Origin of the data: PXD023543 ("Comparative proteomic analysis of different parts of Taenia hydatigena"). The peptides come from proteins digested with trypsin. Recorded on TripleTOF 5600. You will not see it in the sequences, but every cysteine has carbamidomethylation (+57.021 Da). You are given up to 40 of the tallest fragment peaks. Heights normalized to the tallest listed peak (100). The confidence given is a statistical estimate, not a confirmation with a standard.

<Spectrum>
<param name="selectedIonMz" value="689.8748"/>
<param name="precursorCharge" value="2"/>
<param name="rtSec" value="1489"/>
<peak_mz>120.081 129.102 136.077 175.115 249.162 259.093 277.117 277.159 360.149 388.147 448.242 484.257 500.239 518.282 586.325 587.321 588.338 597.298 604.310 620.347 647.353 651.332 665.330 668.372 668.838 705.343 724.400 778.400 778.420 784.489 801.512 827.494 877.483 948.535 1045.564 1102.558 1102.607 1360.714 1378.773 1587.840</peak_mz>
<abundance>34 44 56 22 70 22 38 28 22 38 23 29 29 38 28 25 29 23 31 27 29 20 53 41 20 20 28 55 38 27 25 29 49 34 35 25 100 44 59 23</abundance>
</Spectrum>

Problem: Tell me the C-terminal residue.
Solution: R (arginine).

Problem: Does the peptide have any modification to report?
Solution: None.

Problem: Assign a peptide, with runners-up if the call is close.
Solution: YLGPAVLQQAYR
Probability correct: 99%

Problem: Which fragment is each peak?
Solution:
m/z 665.330: y5
m/z 778.420: y6
m/z 877.483: y7
m/z 948.535: y8
m/z 1045.564: y9
m/z 1102.607: y10
m/z 277.159: b2
m/z 484.257: b5-H2O
m/z 249.162: a2
m/z 136.077: immonium Y

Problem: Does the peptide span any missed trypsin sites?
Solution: No site was missed.

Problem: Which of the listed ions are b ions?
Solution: b2.

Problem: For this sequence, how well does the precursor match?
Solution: That is an error of -3.9 ppm, since the calculated m/z is 689.8775.